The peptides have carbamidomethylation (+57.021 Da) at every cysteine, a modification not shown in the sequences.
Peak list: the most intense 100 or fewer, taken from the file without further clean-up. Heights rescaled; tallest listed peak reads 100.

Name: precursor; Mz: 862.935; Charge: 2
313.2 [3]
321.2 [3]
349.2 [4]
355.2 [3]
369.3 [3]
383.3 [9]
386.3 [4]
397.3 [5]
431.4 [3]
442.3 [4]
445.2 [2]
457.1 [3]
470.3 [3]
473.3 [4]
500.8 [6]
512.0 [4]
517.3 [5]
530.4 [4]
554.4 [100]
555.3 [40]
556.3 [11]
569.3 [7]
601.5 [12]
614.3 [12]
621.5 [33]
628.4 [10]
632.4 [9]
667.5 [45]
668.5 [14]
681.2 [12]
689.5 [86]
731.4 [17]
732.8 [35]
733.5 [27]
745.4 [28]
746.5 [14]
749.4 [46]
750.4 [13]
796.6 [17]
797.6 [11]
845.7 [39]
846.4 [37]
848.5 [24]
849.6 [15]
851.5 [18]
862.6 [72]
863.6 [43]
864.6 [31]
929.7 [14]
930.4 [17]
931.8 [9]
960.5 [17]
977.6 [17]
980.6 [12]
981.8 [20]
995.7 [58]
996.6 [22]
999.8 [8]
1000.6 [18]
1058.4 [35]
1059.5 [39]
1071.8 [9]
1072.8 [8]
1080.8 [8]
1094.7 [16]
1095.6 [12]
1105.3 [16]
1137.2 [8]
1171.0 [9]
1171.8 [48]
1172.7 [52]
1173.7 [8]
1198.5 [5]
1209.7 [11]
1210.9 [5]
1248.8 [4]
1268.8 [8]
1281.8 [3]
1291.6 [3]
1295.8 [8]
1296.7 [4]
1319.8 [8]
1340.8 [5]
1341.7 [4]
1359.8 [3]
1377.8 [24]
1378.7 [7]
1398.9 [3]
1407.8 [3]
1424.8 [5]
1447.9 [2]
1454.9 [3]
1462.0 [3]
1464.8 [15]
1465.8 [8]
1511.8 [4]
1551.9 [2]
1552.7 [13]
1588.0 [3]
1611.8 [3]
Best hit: unassigned

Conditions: Source species: Homo sapiens. Experimental condition: strain: MCF-7; material: cells; extract: immunoprecipitate, in-gel trypsin digest. Proteins were subjected to digestion with trypsin. Fragment masses are of low resolution, good to about 0.5 m/z.